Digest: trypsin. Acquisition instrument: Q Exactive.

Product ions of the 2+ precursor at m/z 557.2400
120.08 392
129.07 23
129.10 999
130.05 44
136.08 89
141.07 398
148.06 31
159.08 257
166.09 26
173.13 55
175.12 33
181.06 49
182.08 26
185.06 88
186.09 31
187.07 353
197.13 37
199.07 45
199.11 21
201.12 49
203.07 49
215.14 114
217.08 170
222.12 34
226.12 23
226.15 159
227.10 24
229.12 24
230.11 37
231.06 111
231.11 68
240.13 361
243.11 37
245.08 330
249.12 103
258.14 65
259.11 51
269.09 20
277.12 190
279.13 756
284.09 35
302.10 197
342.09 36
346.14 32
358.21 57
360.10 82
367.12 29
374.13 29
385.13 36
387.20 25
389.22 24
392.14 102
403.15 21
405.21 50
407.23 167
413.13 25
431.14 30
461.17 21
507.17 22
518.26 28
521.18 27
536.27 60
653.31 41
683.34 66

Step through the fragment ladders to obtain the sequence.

With a charge of 2+, the precursor at m/z 557.2400 amounts to 1112.465 Da as a neutral molecule.

From the C-terminus, the y series, with water plus one proton (19.018) as its origin:
y1 182.08: +163.06 = Y
y2 279.13: +97.05 = P
y3 407.23: +128.10 = K
y4 536.27: +129.04 = E
y5 683.34: +147.07 = F
Delta (MH+ - last y): 430.13 = a stretch of undetermined residues

b ladder, starting at 1.007 for a proton, read from the N-terminus:
b(n) 187.07: +186.06 = tentatively W, or A + D, or E + G, order unknown
b(n) 302.10: +115.03 = D
b(n) 431.14: +129.04 = E

These steps get as far as [186.06]DEFEKPY, leaving the gaps open.

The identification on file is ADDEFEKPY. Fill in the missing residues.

The gap of 186.06 is AD, calculated 186.064.
Peptide mass: 1112.466 Da (calculated).

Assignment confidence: very strong
Identified fragments: 120.08 (Imm-F), 136.08 (Imm-Y), 159.08 (a2), 182.08 (y1), 187.07 (b2), 279.13 (y2), 284.09 (b3-H2O), 302.10 (b3), 342.09 (internal DDE-H2O), 360.10 (internal DDE), 387.20 (internal FEK-H2O), 389.22 (y3-H2O), 392.14 (internal DEF), 403.15 (a4), 405.21 (internal FEK), 407.23 (y3), 413.13 (b4-H2O), 431.14 (b4), 507.17 (internal DDEF), 518.26 (y4-H2O), 536.27 (y4), 683.34 (y5)